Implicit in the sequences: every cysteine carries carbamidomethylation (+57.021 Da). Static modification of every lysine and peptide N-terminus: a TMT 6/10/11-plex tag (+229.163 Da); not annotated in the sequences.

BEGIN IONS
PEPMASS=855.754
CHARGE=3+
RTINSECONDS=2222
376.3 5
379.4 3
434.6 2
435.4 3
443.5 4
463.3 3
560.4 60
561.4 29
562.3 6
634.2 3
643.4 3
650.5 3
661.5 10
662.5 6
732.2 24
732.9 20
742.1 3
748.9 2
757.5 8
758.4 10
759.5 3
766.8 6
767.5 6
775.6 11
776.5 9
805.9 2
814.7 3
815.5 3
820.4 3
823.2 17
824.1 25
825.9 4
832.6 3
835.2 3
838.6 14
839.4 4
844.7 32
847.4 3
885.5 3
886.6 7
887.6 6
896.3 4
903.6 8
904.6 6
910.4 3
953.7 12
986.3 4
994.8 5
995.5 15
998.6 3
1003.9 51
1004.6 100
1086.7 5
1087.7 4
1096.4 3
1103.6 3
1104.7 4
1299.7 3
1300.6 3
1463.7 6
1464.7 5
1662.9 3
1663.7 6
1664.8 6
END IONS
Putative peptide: ASCTSSSSSTNYSIQNTPSK
How sure: confident
Alternative assignments: none found
Modifications: only the fixed ones | Molecular formula: C99[13C]8H175N27[15N]2O41S | Share of listed intensity explained: 43% | Backbone bonds with an ion: 8 of 19 | Measured neutral mass: 2564.240 Da | Residues the ladder does not order: A1-S7, S8-N11, S13-I14, Q15-N16
Fragment matches: [(376.3, "y1 +K"), (463.3, "y2 +S"), (560.4, "y3 +P"), (661.5, "y4 +T"), (903.6, "y6 +QN"), (1103.6, "y8 +SI"), (910.4, "b7"), (1299.7, "b11"), (650.5, "b11^2+"), (732.2, "b12^2+ +Y"), (1662.9, "b14 +SI"), (1003.9, "b17^2+ +QNT"), (643.4, "y4-H2O"), (757.5, "y5-H2O"), (758.4, "y5-NH3"), (885.5, "y6-H2O"), (886.6, "y6-NH3"), (998.6, "y7-H2O"), (775.6, "y5 or b13^2+"), (823.2, "b14-H2O^2+ or b6"), (561.4, "y3 13C"), (662.5, "y4 13C"), (759.5, "y5-NH3 13C")]

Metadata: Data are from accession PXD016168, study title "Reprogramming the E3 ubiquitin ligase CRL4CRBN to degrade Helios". The sample analysed here came from Homo sapiens. Sample conditions: run type: fraction series; strain: Jurkat; material: cells; health: T-cell acute lymphoblastic leukemia cell line; time: 4 hours; tmt channels: vehicle (DMSO) x3, ALV1 1 µM, ALV2 1 µM; fraction: 22. The protease here was trypsin. MS/MS on Orbitrap Fusion Lumos, fragmentation by CID. Expect fragment mass errors of up to 0.5 m/z.